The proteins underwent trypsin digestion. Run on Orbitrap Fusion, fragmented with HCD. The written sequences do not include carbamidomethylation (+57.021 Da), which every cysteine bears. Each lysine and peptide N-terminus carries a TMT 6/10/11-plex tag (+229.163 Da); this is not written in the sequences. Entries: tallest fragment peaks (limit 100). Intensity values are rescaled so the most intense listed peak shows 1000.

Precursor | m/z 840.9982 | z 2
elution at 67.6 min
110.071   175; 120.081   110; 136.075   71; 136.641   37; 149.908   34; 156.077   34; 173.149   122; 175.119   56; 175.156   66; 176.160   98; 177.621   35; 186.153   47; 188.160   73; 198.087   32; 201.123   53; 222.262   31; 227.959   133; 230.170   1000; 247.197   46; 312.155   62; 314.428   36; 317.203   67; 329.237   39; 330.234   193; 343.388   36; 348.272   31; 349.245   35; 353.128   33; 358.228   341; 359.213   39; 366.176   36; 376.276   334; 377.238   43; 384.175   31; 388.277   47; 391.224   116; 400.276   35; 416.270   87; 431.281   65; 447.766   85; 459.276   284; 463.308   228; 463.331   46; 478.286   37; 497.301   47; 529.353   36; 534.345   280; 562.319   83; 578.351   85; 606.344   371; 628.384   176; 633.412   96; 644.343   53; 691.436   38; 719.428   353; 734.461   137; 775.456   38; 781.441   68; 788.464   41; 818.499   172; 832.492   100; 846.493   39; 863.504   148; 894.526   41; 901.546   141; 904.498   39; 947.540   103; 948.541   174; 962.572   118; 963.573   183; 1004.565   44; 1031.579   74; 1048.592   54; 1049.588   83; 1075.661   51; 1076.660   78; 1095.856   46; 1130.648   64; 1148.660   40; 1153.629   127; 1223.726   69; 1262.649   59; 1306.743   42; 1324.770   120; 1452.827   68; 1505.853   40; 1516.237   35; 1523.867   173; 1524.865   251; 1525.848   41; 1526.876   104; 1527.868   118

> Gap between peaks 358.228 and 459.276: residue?
The two peaks differ by 101.048; this matches threonine (T), residue mass 101.048.

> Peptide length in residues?
11 residues long.

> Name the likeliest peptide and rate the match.
QTFIVETVASK
How sure: confident, 99%
Not ruled out: n/a

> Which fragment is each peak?
imm(F) at 120.081; int. TV at 201.123; cleaved tag at 230.170; a1 at 330.234; b1 at 358.228; y1 at 376.276; a2 at 431.281; b2 at 459.276; y2 at 463.308; y3 at 534.345; a3 at 578.351; b3 at 606.344; y4 at 633.412; a4 at 691.436; b4 at 719.428; y5 at 734.461; b5 at 818.499; parent-NH3²⁺ at 832.492; y6 at 863.504; b6 at 947.540; y7 at 962.572; b7 at 1048.592; y8 at 1075.661; y10-NH3 at 1306.743

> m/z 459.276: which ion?
The signal at m/z 459.276 is annotated b2: the first 2 residues (QT), charge 1+.

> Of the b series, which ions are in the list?
b1, b2, b3, b4, b5, b6 and b7.